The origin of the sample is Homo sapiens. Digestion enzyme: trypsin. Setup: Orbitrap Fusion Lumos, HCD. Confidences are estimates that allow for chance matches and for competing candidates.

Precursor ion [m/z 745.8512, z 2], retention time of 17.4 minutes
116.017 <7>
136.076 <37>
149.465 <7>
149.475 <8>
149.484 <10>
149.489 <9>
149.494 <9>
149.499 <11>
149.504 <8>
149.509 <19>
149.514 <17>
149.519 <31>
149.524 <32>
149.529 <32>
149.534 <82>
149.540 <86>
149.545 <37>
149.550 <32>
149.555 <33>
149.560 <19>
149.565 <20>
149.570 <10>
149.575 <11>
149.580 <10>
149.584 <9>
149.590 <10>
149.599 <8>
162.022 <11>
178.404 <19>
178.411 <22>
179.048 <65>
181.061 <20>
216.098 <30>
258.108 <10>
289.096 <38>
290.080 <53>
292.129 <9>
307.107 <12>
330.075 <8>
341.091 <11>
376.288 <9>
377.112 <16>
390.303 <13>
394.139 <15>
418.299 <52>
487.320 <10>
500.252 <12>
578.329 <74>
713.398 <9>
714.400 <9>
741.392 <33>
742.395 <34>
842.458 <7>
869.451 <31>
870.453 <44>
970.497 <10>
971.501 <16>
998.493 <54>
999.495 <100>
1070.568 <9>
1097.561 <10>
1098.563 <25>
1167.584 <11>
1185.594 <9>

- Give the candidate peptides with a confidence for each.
  (tmtpro)-IC(cam)YQEVSQC(cam) (almost certain, 99%)

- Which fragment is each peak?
  578.329 is b2, 179.048 is y1, 998.493 is b5, 290.080 is y2-NH3, 418.299 is b1, 289.096 is y2-H2O, 136.076 is imm. Y, 741.392 is b3, 869.451 is b4, 377.112 is y3-NH3, 394.139 is y3, 390.303 is a1, 307.107 is y2, 970.497 is a5, 1097.561 is b6, 713.398 is a3